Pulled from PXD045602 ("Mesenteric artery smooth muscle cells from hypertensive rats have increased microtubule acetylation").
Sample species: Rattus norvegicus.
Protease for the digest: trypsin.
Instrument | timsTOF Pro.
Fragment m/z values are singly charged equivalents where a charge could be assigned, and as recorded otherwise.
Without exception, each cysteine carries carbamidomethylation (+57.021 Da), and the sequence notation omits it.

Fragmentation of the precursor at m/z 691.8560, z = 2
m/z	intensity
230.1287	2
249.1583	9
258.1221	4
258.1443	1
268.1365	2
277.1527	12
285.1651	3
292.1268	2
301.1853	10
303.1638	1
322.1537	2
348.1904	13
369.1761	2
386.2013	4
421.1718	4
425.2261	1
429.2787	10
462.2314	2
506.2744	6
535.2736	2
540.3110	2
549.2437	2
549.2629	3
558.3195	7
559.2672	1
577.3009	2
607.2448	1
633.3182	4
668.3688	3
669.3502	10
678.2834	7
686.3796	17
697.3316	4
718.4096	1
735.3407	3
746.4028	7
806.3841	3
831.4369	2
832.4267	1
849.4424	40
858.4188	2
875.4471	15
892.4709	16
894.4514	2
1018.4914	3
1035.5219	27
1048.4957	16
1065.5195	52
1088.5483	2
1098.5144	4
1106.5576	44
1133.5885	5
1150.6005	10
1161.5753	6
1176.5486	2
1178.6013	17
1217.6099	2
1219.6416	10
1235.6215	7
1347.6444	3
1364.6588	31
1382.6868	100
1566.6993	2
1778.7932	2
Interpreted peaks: internal AW-CO at 230.1287 | a2 at 249.1583 | internal AW at 258.1221 | internal Q[+0.9840]K at 258.1443 | b2 at 277.1527 | internal YQ at 292.1268 | y3 at 301.1853 | b3 at 348.1904 | internal QQ[+0.9840]K at 386.2013 | internal YQQ[+0.9840] at 421.1718 | y7++ at 425.2261 | y4 at 429.2787 | internal AWYQ at 549.2437 | internal YQQ[+0.9840]K at 549.2629 | y5 at 558.3195 | internal WYQQ[+0.9840] at 607.2448 | y6-NH3 at 669.3502 | y6 at 686.3796 | b5 at 697.3316 | y7 at 849.4424 | y8-NH3 at 1018.4914 | y8 at 1035.5219 | y9 at 1106.5576 | b9-H2O at 1161.5753 | y10 at 1219.6416
Peptide: YIAWYQQ[+0.9840]KPGK [0.75]; alternatively YLAWYQQ[+0.9840]KPGK [0.20]
The sequence fits with Ile and with Leu.
Measured neutral mass: 1381.697 Da